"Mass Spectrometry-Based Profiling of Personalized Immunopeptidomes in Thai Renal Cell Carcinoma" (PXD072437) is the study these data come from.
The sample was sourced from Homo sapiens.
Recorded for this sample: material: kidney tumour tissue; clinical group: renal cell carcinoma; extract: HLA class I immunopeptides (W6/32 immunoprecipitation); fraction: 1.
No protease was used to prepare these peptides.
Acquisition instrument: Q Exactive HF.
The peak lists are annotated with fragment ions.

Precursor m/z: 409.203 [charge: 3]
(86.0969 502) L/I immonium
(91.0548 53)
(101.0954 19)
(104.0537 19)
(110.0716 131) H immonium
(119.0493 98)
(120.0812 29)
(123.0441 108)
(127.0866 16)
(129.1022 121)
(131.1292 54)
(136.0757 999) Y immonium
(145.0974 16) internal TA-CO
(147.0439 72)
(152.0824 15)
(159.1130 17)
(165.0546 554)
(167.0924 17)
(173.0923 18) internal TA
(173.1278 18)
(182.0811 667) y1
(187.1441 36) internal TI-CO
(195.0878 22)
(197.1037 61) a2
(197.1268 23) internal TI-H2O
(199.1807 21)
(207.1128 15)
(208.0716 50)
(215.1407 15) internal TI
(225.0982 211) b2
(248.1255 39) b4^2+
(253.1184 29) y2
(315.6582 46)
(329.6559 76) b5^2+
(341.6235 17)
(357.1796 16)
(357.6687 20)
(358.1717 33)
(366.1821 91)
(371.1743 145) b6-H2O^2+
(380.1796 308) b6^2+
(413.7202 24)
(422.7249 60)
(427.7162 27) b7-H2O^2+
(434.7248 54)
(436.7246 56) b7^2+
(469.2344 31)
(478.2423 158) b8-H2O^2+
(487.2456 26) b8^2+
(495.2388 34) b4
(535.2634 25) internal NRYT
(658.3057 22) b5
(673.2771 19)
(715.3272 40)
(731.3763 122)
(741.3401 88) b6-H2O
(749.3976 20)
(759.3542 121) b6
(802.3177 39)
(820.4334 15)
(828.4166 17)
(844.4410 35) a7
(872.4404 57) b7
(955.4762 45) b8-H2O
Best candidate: SHNRYTITAY
ID confidence: 99%
PTMs: none | Molecular formula: C54H80N16O17 | Cleavages seen: 7 of 9 | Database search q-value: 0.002 | From protein: Coagulation factor XIII A chain (F13A1, P00488) | Precursor neutral mass: 1224.587 Da | Order not shown by the fragments: S1-H2, N3-R4